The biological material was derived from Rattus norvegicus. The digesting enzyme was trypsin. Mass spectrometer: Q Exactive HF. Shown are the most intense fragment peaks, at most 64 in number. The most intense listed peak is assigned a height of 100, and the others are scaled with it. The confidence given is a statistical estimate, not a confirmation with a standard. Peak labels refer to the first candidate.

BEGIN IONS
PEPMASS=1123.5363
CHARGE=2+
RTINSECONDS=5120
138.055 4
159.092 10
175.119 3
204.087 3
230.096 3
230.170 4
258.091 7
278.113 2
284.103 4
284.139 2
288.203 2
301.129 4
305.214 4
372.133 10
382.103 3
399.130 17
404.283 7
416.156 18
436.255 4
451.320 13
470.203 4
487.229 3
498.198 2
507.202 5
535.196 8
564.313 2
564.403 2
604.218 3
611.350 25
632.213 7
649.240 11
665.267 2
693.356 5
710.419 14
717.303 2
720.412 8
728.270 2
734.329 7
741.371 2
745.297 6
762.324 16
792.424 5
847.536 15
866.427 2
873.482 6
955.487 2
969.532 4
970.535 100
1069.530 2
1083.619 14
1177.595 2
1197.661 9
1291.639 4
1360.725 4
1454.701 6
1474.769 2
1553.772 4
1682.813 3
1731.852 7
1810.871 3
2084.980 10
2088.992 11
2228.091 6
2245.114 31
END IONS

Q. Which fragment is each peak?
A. y(1) +K[TMTpro] at 451.320, y(2) +C[Carbamidomethyl] at 611.350, y(3) +V at 710.419, y(4) +Y at 873.482, y(5) +P at 970.535, y(6) +L at 1083.619, y(7) +N at 1197.661, y(8) +Y at 1360.725, y(9) +N at 1474.769, y(11) +PC[Carbamidomethyl] at 1731.852, y(11)++ at 866.427, b(2) +WN at 301.129, b(3) +D at 416.156, b(2)-NH3 at 284.103, b(3)-NH3 at 399.130, b(4)-NH3 at 498.198, int(PC[Carbamidomethyl]-CO) at 230.096, int(PC[Carbamidomethyl]) at 258.091, int(NY) at 278.113, int(PC[Carbamidomethyl]N) at 372.133, int(PC[Carbamidomethyl]NY) at 535.196, int(PC[Carbamidomethyl]NYN) at 649.240, int(PC[Carbamidomethyl]NYNL) at 762.324, imm W at 159.092, intact tag at 305.214

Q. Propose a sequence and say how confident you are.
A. WNDVPC[Carbamidomethyl]NYNLPYVC[Carbamidomethyl]K[TMTpro] - 99%